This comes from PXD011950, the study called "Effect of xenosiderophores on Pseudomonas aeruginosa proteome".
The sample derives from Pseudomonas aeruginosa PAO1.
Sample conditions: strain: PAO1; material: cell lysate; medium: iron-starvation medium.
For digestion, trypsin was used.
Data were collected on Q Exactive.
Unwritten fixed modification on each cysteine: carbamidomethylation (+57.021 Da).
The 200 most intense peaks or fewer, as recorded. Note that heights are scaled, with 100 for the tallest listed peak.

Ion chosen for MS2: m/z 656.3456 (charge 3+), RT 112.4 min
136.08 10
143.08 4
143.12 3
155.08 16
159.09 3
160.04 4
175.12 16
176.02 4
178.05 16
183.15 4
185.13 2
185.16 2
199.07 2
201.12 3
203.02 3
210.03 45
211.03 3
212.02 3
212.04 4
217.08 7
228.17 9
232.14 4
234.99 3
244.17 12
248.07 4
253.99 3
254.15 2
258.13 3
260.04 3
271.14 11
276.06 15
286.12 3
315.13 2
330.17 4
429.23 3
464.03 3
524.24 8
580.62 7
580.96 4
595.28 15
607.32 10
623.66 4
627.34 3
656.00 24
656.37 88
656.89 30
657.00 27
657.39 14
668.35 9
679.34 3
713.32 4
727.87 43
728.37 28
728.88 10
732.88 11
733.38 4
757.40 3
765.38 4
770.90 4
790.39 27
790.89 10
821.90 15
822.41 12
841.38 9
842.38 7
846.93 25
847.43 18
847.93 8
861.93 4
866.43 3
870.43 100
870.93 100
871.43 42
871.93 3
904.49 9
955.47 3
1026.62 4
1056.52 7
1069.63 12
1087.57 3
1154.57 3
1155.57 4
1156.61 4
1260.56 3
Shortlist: {"VKPGMPAYFTTLSGEGRR": 0.90}
Modified residues: none
Formula: C87H139N25O25S
Calculated mass: 1966.0095 Da
Intensity explained: 44%
Measured neutral mass: 1966.015 Da
Residues the ladder does not order: V1-K2, G4-M5, A7-E15, G16-R17
Assigned peaks: immonium Y at 136.08; y1 at 175.12; b2 at 228.17; internal PGM at 286.12; y8-H2O^2 at 429.23; y16^3 at 580.62; y16^3 iso1 at 580.96; y12^2 at 679.34; y13^2 at 727.87; y13^2 iso1 at 728.37; y13^2 iso2 at 728.88; y7-NH3 at 757.40; b15^2 at 790.39; b15^2 iso1 at 790.89; y15^2 at 821.90; y15^2 iso1 at 822.41; y16-NH3^2 at 861.93; y16^2 at 870.43; y16^2 iso1 at 870.93; y16^2 iso2 at 871.43; y16^2 iso3 at 871.93
Likely also present: DCLDELRAETGIAYEGR, charge 3, m/z 656.64; its peaks: y2 at 232.14; b2 at 276.06; y4 at 524.24; y5 at 595.28; y7 at 765.38; y8 at 866.43; b11 at 1260.56